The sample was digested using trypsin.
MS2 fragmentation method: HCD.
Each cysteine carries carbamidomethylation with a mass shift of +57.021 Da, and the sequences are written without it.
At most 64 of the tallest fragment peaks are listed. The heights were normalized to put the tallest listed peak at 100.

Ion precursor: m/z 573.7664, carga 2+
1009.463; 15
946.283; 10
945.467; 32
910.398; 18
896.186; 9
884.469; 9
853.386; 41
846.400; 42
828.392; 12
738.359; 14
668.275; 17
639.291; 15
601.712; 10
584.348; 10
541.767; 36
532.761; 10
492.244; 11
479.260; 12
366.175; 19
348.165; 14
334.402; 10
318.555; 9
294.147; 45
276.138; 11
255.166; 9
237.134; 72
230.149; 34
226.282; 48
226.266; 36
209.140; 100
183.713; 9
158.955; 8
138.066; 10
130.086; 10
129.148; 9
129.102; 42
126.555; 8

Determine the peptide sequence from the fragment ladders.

At charge 2+, a precursor m/z of 573.7664 gives a neutral mass of 1145.518 Da.

y ions: C-terminus first, starting mass water plus a proton (19.018):
y2 294.147: +275.129 = tentatively F + Q, or K + M(+15.99), order unknown
y(n) 668.275: +374.128 = a gap, left open
y(n) 910.398: +242.123 = tentatively E + L/I, or K + N, order unknown
y(n) 1009.463: +99.065 = V
Subtracting the last y ion from MH+: 137.06 = H

b series, reading in from the N-terminus, initial value a proton (1.007):
b2 237.134: +236.127 = tentatively H + V, order unknown
b3 366.175: +129.041 = E
b4 479.260: +113.085 = L/I
b5 639.291: +160.031 = C(+57.02)
b6 738.359: +99.068 = V
b7 853.386: +115.027 = D
(MH+ - H2O) less the final b ion: 275.13 = tentatively F + Q, or K + M(+15.99), order unknown

Putting the steps together: HVELCVD<gap 275.129>. This is not a full sequence. Each L may be isoleucine.

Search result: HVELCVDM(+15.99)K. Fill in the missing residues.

The gap of 275.129 is M(+15.99)K, calculated 275.130.
The peptide's calculated mass is 1145.521 Da.

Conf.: very strong, 99%
Peak identities: 129.102 is y1-H2O+; 130.086 is y1-NH3+; 209.140 is a2+; 230.149 is y2-CH4SO+; 237.134 is b2+; 276.138 is y2-H2O+; 294.147 is y2+; 348.165 is b3-H2O+; 366.175 is b3+; 479.260 is b4+; 541.767 is p-CH4SO++; 639.291 is b5+; 668.275 is y5+; 738.359 is b6+; 846.400 is y7-CH4SO+; 853.386 is b7+; 910.398 is y7+; 945.467 is y8-CH4SO+; 1009.463 is y8+